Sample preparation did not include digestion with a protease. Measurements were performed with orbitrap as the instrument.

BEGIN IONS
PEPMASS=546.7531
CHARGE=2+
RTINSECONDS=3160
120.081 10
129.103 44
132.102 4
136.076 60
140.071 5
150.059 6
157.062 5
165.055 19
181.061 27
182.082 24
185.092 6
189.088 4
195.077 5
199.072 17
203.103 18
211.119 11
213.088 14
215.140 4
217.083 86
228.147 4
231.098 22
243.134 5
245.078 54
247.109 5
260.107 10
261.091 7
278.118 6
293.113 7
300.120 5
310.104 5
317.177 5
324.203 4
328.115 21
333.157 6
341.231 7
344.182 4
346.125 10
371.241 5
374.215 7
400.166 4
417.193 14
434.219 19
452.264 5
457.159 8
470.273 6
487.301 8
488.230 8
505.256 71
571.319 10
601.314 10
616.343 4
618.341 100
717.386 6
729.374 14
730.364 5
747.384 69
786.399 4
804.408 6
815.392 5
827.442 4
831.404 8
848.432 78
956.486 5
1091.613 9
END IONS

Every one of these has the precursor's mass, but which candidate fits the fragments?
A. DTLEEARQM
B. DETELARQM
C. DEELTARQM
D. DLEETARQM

B. Ion types: b and y; matched: 6 for A, 10 for B, 7 for C and 5 for D.

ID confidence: 99%
Fragment ions:
150.06,y1
203.10,int(ET-CO)
213.09,int(ET-H2O)
215.14,int(EL-CO)
217.08,a2
228.15,int(AR)
231.10,int(ET)
243.13,int(EL)
245.08,b2
260.11,y2-H2O
261.09,y2-NH3
278.12,y2
328.12,b3-H2O
341.23,int(LAR)
344.18,int(TEL)
346.13,b3
417.19,y3-NH3
434.22,y3
457.16,b4-H2O
470.27,int(ELAR)
488.23,y4-NH3
505.26,y4
601.31,y5-NH3
618.34,y5
729.37,y6-H2O
730.36,y6-NH3
747.38,y6
815.39,b7
831.40,y7-NH3
848.43,y7